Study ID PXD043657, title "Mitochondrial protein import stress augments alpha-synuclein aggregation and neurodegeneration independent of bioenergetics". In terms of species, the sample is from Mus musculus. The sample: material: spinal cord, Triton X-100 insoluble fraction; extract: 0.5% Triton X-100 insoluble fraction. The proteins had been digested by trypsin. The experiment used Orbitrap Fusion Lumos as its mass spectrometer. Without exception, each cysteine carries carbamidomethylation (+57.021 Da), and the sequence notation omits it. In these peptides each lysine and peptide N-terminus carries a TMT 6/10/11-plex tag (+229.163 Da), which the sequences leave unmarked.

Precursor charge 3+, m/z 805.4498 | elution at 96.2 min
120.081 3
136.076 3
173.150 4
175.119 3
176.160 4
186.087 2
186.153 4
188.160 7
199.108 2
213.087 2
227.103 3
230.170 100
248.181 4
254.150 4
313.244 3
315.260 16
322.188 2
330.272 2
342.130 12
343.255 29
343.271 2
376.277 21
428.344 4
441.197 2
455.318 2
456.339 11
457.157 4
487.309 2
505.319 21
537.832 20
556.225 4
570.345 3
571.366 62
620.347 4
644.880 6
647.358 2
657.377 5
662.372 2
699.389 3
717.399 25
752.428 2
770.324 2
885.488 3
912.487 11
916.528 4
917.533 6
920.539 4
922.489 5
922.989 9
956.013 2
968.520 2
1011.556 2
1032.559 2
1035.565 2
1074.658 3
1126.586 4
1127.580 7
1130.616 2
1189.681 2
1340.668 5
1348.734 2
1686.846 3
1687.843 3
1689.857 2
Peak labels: int. PE-28 (199.11); int. DP (213.09); int. PE (227.10); tag ion (230.17); a1 (315.26); int. DPE (342.13); b1 (343.26); y1 (376.28); a2 (428.34); int. PEDV (441.20); int. KP (455.32); b2 (456.34); int. DPED (457.16); y2-18 (487.31); y2 (505.32); y5^2+ (537.83); int. PEDVD (556.23); int. DKP (570.35); b3 (571.37); y3 (620.35); y7^2+ (644.88); y4-18 (699.39); y4 (717.40); b6 (912.49); y12^2+ (922.49); y12^2+ 13C (922.99); b7 (1011.56); y5 (1074.66); b8 (1126.59); y6 (1189.68)
Candidates, best first:
1) LLDPEDVDVDKPDEK, 0.99
Mods: only the fixed ones; Chemical formula: C98[13C]12H179N20[15N]3O36; Calculated mass: 2413.3197 Da; Mass error: +3.3 ppm; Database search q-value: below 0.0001; Source protein: Nesprin-1 (Syne1, Q6ZWR6); Species: Mus musculus; Order taken from the database: P4-D6